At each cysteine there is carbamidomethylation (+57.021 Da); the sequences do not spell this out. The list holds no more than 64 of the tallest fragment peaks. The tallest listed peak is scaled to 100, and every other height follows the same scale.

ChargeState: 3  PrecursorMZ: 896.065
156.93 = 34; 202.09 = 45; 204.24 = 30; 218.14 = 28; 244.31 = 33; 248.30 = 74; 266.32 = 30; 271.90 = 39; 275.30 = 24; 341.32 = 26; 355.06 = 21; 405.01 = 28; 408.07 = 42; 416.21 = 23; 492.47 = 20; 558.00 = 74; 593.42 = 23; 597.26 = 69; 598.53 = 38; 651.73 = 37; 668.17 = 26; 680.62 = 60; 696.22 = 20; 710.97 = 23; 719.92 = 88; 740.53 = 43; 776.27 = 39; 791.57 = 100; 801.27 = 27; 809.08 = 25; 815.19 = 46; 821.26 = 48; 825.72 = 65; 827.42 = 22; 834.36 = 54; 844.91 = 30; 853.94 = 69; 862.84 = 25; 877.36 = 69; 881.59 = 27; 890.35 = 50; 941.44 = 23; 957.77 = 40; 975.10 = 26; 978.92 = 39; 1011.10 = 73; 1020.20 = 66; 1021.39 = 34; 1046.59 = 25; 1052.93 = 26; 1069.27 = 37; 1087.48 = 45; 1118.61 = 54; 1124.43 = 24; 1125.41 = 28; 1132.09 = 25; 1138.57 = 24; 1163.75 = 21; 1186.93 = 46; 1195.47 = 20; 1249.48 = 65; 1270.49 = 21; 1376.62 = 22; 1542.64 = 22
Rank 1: DKATFGCHETYKLDGPEEAECTK, probability 99%
Mods: only the fixed ones; Elemental formula: C113H172N30O42S2; Monoisotopic mass: 2685.1687 Da; Explained intensity: 33%; Precursor neutral mass: 2685.173 Da; Order not shown by the fragments: D1-K2, F5-E9, T10-Y11, P16-E20
Peak annotations: y20+++ at 791.57, b12++ at 719.92, y2 at 248.30, y9 at 1020.20, b14++ at 834.36, prec-H2O+++ at 890.35, y14++ at 821.26, y20++ at 1186.93, y21+++ at 815.19, y3 at 408.07, b13++ at 776.27, y9 isotope at 1021.39, b15++ at 862.84, b9 at 1046.59, b4 at 416.21, b12-H2O++ at 710.97, y12 at 1376.62, b22++ at 1270.49

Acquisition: Origin (species): Mus musculus. The proteins had been digested by trypsin. Low-resolution MS/MS; allow 0.5 m/z on fragment masses.